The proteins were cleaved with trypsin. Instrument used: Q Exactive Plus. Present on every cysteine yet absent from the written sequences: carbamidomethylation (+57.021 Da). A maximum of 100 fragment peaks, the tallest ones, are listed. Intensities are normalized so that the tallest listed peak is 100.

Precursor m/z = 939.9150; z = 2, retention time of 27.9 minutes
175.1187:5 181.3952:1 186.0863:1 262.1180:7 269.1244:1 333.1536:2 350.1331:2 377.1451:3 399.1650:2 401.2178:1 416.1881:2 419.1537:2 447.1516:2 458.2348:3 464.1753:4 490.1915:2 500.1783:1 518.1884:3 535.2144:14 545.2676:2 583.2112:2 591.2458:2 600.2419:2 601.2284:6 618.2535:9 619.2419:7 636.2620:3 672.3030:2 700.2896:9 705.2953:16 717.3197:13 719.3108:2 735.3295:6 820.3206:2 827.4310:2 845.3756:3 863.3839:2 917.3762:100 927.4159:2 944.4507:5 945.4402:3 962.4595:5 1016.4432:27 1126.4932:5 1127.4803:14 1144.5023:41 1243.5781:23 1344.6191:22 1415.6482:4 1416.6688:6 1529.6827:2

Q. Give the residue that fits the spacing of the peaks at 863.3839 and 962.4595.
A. It works out to 99.0756, which fits valine (V) (residue mass 99.0684).

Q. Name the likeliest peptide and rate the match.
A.
  SDFNATVQVPDCSGPER (confidence 99%)

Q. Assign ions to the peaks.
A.
  175.12 y1
  186.09 internal NA
  262.12 internal FN
  333.15 internal FNA
  350.13 b3
  377.15 internal DFN
  401.22 y3
  447.15 b4-NH3
  458.23 y4
  464.18 b4
  518.19 b5-NH3
  535.21 b5
  545.27 y5
  618.25 b6-H2O
  619.24 b6-NH3
  636.26 b6
  705.30 y6
  717.32 b7-H2O
  735.33 b7
  820.32 y7
  845.38 b8-H2O
  863.38 b8
  917.38 y8
  944.45 b9-H2O
  945.44 b9-NH3
  962.46 b9
  1016.44 y9
  1126.49 y10-H2O
  1127.48 y10-NH3
  1144.50 y10
  1243.58 y11
  1344.62 y12
  1415.65 y13
  1529.68 y14

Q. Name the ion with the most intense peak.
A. It is y8 at m/z 917.3762: the last 8 residues (PDCSGPER), charge 1+.